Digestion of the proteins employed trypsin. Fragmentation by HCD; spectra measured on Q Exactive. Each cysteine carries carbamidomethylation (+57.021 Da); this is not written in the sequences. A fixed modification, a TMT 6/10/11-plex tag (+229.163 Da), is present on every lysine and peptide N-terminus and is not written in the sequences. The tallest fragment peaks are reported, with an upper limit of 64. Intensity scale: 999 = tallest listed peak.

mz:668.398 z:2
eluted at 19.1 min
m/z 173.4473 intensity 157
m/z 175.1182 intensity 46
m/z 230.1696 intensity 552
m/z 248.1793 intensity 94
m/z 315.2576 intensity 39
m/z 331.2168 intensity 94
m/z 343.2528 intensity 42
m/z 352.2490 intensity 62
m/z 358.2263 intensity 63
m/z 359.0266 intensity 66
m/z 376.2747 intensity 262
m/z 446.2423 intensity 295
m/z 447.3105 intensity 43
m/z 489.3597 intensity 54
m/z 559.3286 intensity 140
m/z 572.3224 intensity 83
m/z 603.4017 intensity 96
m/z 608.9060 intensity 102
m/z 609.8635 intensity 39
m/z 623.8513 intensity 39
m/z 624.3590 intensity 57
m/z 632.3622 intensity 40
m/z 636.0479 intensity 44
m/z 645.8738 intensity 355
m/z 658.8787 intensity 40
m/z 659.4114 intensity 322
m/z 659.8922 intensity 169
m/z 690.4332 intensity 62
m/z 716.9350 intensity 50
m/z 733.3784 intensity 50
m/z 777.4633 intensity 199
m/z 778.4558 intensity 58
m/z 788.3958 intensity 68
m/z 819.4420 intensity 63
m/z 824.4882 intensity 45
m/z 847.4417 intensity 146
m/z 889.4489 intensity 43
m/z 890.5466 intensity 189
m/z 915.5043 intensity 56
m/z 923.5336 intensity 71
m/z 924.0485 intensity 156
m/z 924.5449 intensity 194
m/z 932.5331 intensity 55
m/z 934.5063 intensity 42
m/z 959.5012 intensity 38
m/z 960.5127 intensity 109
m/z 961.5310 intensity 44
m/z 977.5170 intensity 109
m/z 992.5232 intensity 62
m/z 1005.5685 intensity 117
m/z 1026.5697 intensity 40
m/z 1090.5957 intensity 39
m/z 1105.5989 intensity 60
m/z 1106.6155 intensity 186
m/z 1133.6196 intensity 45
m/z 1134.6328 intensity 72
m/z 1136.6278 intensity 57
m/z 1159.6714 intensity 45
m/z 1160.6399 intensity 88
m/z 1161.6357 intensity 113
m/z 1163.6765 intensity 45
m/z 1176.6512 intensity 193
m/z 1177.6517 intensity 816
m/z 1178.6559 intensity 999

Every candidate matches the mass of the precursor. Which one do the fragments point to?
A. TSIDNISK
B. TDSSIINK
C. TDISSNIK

The answer is C, TDISSNIK.

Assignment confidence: 0.99
Peak assignments: 230.1696 [intact tag]; 331.2168 [b(1)]; 376.2747 [y(1)]; 446.2423 [b(2)]; 489.3597 [y(2)]; 559.3286 [b(3)]; 603.4017 [y(3)]; 659.8922 [precursor-NH3++]; 690.4332 [y(4)]; 777.4633 [y(5)]; 819.4420 [a(6)]; 847.4417 [b(6)]; 890.5466 [y(6)]; 960.5127 [b(7)]; 1005.5685 [y(7)]